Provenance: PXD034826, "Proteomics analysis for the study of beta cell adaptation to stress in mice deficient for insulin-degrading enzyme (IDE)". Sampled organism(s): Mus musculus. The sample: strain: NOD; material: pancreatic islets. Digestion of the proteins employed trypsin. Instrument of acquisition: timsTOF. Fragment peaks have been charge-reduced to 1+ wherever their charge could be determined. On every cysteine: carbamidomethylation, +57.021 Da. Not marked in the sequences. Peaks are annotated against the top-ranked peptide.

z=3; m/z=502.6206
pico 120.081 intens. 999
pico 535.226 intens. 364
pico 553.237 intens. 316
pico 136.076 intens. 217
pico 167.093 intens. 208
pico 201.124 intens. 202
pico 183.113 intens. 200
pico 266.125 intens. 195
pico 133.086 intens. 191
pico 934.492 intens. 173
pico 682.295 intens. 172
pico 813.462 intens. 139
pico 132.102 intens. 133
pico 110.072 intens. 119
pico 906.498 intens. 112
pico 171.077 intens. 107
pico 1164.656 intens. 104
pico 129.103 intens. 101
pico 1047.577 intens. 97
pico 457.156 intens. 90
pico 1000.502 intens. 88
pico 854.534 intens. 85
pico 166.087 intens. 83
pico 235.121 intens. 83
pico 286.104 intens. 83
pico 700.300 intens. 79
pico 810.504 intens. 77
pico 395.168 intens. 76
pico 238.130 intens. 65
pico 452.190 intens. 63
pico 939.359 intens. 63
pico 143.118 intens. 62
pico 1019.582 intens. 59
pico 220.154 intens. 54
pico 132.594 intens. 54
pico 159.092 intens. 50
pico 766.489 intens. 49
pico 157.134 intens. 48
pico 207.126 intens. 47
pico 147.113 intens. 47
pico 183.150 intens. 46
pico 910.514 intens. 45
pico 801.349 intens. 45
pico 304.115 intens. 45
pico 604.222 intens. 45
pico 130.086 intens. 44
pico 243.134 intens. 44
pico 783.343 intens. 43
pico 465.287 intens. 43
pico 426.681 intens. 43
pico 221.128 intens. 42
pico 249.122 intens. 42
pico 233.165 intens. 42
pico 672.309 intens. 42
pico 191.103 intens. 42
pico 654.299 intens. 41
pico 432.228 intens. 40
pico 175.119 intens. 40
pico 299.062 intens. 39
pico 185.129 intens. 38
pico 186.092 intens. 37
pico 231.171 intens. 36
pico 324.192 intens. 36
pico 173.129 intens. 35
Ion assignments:
- y1 +L, 132.102
- y2 +V, 231.171
- y4 +PH, 465.287
- y10, 1164.656
- b3-H2O, 324.192
- a2, 201.124
- Imm-H, 110.072
- Imm-F, 120.081
Call: EVLADRPLFPHVL
Certainty: tentative
Other contenders: nothing close
Measured neutral mass: 1504.840 Da